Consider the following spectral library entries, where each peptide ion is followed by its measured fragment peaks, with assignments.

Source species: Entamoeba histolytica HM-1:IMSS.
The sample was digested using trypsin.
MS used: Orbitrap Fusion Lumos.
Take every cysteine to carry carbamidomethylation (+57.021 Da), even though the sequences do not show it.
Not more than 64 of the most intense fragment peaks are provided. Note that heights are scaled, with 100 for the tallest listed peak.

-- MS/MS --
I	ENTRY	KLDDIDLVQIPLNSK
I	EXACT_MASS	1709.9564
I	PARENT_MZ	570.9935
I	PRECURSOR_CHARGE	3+
	157.133: 13.13
	159.076: 52.88
	175.119: 11.35
	183.149: 9.76
	185.128: 6.74
	187.071: 31.98
	187.144: 22.09
	197.129: 6.62
	201.123: 15.30
	204.134: 15.66
	211.144: 12.07
	215.139: 13.05
	228.134: 9.15
	229.119: 9.70
	233.129: 6.99
	235.108: 6.51
	237.135: 11.60
	244.166: 9.97
	244.213: 23.52
	261.123: 11.11
	263.102: 11.25
	279.666: 14.65 y5²⁺
	291.166: 34.28
	300.203: 9.25
	325.187: 12.93 int(PLN)
	329.182: 10.02
	342.094: 6.16
	348.166: 10.51
	348.189: 19.17 y3
	366.178: 20.28
	390.235: 11.66
	412.219: 7.79 int(PLNS)
	461.273: 7.84 y4
	472.240: 8.45 b4
	537.303: 18.92
	552.241: 10.52
	554.326: 11.83
	558.325: 100.00 y5
	565.316: 10.42 prec-NH3³⁺
	585.323: 10.01 b5
	622.290: 8.89
	639.320: 7.32
	652.330: 24.12
	665.360: 7.48
	666.365: 15.72
	667.365: 20.87
	671.408: 17.47 y6
	700.350: 39.01 b6
	700.424: 15.86
	753.876: 7.10
	781.462: 7.75 y7-H2O
	782.443: 15.58 y7-NH3
	785.441: 7.89 a7
	799.389: 18.76
	799.470: 9.00 y7
	812.355: 9.67
	813.435: 52.29 b7
	895.482: 8.13 b8-NH3
	911.428: 6.85
	912.511: 18.13 b8
	927.553: 9.96
	1040.557: 11.32 b9
	1061.531: 6.51
	1158.583: 30.96
Reliability: firm

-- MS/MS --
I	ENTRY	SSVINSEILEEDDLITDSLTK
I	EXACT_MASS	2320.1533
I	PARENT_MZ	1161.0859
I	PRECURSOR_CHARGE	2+
	175.071: 11.24 b2
	185.165: 9.14 int(VI-CO)
	202.083: 20.06 int(NS)
	213.160: 7.50 int(VI)
	217.081: 6.81 int(SE)
	228.134: 12.81 int(IN)
	244.213: 10.21
	248.161: 16.24 y2
	256.129: 93.65 b3-H2O
	274.140: 50.63 b3
	297.156: 6.23
	327.203: 6.16 int(VIN)
	330.166: 6.87 int(SEI)
	331.124: 12.57 int(NSE)
	334.140: 7.76
	359.230: 12.21 a4
	369.214: 7.08 b4-H2O
	370.173: 10.11
	387.223: 22.02 b4
	399.189: 9.12
	426.198: 10.27
	427.182: 9.76
	444.209: 28.59 int(INSE)
	448.276: 31.01 y4
	454.194: 8.33
	472.205: 8.01
	484.244: 7.13 b5-NH3
	501.268: 9.84 b5
	553.262: 10.77
	557.294: 7.50
	563.303: 12.79 y5
	570.291: 7.74 b6-H2O
	588.300: 10.55 b6
	602.230: 7.71
	664.351: 57.91 y6
	682.306: 15.49
	699.332: 15.03 b7-H2O
	700.321: 10.13 b7-NH3
	715.315: 10.97
	717.341: 12.68 b7
	777.439: 27.49 y7
	795.390: 9.40
	812.412: 7.91 b8-H2O
	813.400: 13.50 b8-NH3
	828.398: 9.67
	830.426: 11.51 b8
	890.522: 23.36 y8
	1005.550: 25.81 y9
	1120.581: 27.27 y10
	1231.593: 8.36
	1249.614: 44.31 y11
	1343.636: 8.45
	1360.656: 18.31 y12-H2O
	1378.658: 70.80 y12
	1473.726: 6.73 y13-H2O
	1491.741: 100.00 y13
	1586.820: 6.03 y14-H2O
	1604.830: 51.71 y14
	1733.869: 29.30 y15
	1802.869: 7.64
	1820.910: 31.40 y16
	1918.947: 5.86
	1934.946: 28.81 y17
	1936.973: 8.89
Reliability: firm